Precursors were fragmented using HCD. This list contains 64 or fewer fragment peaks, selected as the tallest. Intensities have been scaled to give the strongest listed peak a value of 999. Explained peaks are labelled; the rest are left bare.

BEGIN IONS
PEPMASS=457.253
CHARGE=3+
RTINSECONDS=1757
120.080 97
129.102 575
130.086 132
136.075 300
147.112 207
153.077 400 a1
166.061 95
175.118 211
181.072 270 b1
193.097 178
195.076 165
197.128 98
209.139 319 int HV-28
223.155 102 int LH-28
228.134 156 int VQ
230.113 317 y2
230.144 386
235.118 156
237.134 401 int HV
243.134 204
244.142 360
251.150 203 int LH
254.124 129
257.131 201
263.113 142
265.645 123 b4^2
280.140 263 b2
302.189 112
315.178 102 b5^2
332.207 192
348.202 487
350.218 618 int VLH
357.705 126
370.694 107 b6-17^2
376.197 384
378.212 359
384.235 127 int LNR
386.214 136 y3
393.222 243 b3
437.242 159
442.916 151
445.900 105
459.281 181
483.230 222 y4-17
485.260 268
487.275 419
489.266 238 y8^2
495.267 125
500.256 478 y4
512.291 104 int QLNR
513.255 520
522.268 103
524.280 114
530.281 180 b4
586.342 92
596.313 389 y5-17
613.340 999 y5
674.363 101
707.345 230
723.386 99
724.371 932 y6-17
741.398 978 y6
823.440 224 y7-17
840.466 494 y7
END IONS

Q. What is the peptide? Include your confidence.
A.
1. (+43.01)-HVLHVQLNRPN (high, 99%)

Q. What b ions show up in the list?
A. b1, b2, b3, b4 and b5.